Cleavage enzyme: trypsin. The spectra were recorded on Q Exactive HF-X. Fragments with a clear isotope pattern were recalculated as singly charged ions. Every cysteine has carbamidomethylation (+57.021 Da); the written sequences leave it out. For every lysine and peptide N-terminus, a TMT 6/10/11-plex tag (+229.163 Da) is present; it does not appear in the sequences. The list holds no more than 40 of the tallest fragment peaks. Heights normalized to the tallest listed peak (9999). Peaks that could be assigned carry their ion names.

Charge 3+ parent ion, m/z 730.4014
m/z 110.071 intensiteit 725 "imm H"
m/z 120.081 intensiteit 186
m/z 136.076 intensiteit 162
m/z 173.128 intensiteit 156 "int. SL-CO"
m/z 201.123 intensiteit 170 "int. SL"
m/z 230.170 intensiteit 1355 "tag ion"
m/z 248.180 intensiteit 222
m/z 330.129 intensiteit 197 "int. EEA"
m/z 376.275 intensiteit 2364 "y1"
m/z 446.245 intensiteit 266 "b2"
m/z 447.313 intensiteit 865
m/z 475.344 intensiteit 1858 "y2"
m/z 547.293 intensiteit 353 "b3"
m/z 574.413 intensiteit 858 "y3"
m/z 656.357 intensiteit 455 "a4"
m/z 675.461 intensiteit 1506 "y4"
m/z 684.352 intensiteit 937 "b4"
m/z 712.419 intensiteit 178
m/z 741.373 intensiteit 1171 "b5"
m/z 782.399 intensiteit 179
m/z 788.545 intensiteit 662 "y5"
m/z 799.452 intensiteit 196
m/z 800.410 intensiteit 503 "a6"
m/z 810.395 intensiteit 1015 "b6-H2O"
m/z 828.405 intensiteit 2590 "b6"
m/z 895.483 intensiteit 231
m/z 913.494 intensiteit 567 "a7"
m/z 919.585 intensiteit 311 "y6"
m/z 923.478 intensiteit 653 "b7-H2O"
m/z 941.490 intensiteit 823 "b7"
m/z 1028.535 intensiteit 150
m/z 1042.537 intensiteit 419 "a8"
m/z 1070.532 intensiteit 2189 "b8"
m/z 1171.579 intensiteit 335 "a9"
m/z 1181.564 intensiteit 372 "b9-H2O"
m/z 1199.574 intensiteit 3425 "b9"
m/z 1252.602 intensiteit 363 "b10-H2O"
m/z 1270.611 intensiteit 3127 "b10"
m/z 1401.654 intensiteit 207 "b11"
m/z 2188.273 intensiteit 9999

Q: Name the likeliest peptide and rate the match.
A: SETHGSLEEAMLTVVK [0.99]